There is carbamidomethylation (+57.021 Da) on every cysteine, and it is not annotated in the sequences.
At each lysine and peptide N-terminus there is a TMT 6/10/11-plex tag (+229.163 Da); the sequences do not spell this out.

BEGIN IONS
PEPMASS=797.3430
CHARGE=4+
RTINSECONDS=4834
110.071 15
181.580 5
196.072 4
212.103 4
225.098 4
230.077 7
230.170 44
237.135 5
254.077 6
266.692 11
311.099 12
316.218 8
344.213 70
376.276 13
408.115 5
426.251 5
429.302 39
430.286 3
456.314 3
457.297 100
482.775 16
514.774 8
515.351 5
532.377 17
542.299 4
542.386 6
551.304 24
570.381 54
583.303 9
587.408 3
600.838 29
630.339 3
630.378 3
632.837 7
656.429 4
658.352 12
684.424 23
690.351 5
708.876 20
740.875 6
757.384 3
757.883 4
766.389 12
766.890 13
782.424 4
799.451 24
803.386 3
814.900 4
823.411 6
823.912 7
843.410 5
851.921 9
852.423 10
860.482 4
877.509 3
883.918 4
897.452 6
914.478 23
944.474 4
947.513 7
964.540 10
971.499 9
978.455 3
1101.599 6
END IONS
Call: NILNDDGS(ph)S(ph)DGNDTDVHSM(ox)FDRK
Estimated confidence: 98%
Modifications: phosphorylation on S8, phosphorylation on S9 and oxidation on M19
Formula: C118[13C]8H200N34[15N]2O54P2S
Calculated monoisotopic mass: 3185.3416 Da
Precursor error: +0.4 ppm
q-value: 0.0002
Protein match: cAMP-dependent protein kinase regulatory subunit (PF3D7_1223100, Q7KQK0)
Location: 106-128
Species: Plasmodium falciparum
Observed mass: 3185.343 Da
Peak assignments: y1 = 376.276, y2 = 532.377, y2²⁺ = 266.692, y6²⁺ = 514.774, y7²⁺ = 583.303, y8²⁺ = 632.837, y9²⁺ = 690.351, y10²⁺ = 740.875, y13²⁺ = 883.918, b1 = 344.213, b2 = 457.297, b3 = 570.381, b4 = 684.424, b5 = 799.451, b6 = 914.478, b7 = 971.499, y2-NH3 = 515.351, y3-NH3 = 630.378, y5-CH4SO = 877.509, y6-CH4SO = 964.540, y6-CH4SO²⁺ = 482.775, y7-CH4SO = 1101.599, y7-CH4SO²⁺ = 551.304, y8-CH4SO²⁺ = 600.838, y9-CH4SO²⁺ = 658.352, y10-CH4SO²⁺ = 708.876, y13-CH4SO²⁺ = 851.921, b5-NH3 = 782.424, b6-NH3 = 897.452, a1 = 316.218, a2 = 429.302, a3 = 542.386, a4 = 656.429, HS internal = 225.098, ND internal = 230.077, VH internal = 237.135, imm(H) = 110.071, tag ion = 230.170, y13-CH4SO²⁺ 13C = 852.423

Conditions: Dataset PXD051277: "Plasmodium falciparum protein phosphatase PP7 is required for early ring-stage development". In terms of species, the sample is from Plasmodium falciparum 3D7. Sample details: strain: 3D7 DiCre PP7-HA:loxP; material: schizonts (saponin-lysed parasite pellet); medium: RPMI 1640 with Albumax II in human erythrocytes; extract: SMOAC phosphopeptide enrichment, basic reversed-phase fractionation; tmt channels: vehicle (DMSO) vs rapamycin-induced PP7 disruption, 5 each; fraction: fraction 4. The protein sample was treated with trypsin for digestion. Spectra from Orbitrap Eclipse, fragmentation method HCD.